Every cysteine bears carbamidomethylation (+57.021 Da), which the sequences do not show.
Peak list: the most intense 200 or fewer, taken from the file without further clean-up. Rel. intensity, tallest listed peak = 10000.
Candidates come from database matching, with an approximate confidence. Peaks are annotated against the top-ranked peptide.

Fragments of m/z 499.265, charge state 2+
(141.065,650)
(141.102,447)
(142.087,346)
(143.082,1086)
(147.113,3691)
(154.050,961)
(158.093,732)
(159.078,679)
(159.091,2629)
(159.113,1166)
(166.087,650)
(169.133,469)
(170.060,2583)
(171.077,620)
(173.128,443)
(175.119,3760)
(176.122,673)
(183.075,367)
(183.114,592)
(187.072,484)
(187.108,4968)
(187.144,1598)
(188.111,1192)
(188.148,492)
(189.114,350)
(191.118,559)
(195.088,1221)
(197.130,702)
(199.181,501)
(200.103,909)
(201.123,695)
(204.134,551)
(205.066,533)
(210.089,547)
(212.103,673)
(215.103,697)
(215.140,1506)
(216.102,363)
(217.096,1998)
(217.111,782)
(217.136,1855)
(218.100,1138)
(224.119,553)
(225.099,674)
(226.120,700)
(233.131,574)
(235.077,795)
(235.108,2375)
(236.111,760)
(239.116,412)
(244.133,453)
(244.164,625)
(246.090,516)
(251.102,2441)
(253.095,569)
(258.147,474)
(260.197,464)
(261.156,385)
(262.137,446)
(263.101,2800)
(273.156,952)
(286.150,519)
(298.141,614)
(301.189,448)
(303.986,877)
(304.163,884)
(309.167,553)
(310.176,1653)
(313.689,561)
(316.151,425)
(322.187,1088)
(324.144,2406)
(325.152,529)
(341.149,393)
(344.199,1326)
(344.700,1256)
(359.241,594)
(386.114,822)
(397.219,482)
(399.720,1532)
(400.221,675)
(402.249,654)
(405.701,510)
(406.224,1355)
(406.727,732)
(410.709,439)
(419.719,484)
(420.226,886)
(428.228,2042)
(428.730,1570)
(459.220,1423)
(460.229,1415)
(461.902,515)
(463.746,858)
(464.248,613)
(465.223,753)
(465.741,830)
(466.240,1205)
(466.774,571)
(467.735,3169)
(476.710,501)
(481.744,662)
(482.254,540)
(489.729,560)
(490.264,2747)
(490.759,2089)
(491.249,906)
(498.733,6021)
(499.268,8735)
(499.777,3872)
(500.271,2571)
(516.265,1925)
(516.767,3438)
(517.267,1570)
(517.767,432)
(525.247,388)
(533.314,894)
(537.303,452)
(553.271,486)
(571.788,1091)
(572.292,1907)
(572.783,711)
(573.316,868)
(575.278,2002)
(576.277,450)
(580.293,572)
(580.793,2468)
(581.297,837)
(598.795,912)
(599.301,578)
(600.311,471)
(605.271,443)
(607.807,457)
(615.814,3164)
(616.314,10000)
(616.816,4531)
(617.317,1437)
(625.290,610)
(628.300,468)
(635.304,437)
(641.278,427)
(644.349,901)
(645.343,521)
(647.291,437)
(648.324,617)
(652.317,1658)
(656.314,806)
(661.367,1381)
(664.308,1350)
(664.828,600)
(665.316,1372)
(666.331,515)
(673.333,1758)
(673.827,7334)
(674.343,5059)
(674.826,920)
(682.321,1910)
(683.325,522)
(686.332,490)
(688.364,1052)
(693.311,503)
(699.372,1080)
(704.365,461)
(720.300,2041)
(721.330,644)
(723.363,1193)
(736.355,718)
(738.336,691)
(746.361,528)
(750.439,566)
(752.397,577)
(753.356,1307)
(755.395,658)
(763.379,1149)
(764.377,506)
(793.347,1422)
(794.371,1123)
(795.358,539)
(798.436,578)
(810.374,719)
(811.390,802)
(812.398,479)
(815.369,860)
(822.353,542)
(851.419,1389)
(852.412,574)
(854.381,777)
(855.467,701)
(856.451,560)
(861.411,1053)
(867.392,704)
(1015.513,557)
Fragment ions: 147.113 [y1 +K], 260.197 [y2 +L], 420.226 [y3 +C], 533.314 [y4 +L], 661.367 [y5 +Q], 798.436 [y6 +H], 399.720 [y6(2+)], 428.228 [y7(2+) +G], 463.746 [y8(2+) +A], 143.082 [b2 +AA], 200.103 [b3 +G], 465.223 [b5 +HQ], 738.336 [b7 +LC], 851.419 [b8 +L], 644.349 [y5-NH3], 419.719 [y7-NH3(2+)], 490.264 [parent-H2O(2+)], 490.759 [parent-NH3(2+)], 499.268 [parent(2+)], 400.221 [y6(2+) iso1], 428.730 [y7(2+) iso1], 464.248 [y8(2+) iso1]
Best hit: AAGHQLCLK, 90%
Modified residues: only the fixed ones
Intensity explained: 15%
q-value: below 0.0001
Taxon: Bos taurus
Residues whose order the peaks leave open: none

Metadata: Source species: Bos taurus. Sample conditions: material: testes parenchyma. Digestion of the proteins employed trypsin. Fragment spectra were generated by HCD and measured on Q Exactive.